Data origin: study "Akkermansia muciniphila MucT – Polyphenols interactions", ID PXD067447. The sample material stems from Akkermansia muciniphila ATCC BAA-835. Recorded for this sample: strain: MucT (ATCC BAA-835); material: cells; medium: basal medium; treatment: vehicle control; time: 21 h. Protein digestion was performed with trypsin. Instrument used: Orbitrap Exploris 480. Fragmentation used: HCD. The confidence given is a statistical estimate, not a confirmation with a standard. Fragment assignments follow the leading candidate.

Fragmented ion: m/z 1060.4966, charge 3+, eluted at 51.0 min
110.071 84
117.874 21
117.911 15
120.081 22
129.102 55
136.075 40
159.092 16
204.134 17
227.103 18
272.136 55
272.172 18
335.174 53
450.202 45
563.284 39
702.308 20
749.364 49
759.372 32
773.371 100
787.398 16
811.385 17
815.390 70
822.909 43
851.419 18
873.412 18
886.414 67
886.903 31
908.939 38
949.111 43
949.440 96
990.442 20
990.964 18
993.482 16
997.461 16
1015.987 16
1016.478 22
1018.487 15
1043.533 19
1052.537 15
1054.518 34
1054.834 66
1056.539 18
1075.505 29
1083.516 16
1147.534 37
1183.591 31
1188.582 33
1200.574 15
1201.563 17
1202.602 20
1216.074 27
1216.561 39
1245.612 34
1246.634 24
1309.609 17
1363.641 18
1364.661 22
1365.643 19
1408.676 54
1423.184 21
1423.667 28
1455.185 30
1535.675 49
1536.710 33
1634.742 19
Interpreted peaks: y2 = 204.134 | y3 = 335.174 | y4 = 450.202 | y5 = 563.284 | y6 = 749.364 | y7 = 886.414 | y9 = 1200.574 | y10 = 1363.641 | y12 = 1535.675 | y13 = 1634.742 | b2 = 272.136 | b6 = 702.308 | b7 = 815.390 | b9 = 1075.505 | b10 = 1188.582 | b11 = 1245.612 | b12 = 1408.676 | b13^2+ = 773.371 | b14^2+ = 822.909 | b15^2+ = 851.419 | b16^2+ = 908.939 | b19^2+ = 1147.534 | b20^2+ = 1216.074 | b22^2+ = 1365.643 | y1-H2O = 129.102 | y8-NH3 = 997.461 | a7 = 787.398 | imm. H = 110.071 | imm. F = 120.081 | imm. Y = 136.075 | imm. W = 159.092
Suggested sequence: RDPMAMLP(ox)FIGYHVGDYWQHWLDMGK
Confidence: more likely than not
Runners-up: RDPMAM(ox)LPFIGYHVGDYWQHWLDMGK, less likely; RDPM(ox)AMLPFIGYHVGDYWQHWLDMGK, less likely
Localization is not certain.
Source protein: Phosphoenolpyruvate carboxykinase [GTP] (pckG, B2URF0)
Species: Akkermansia muciniphila
Measured neutral mass: 3178.468 Da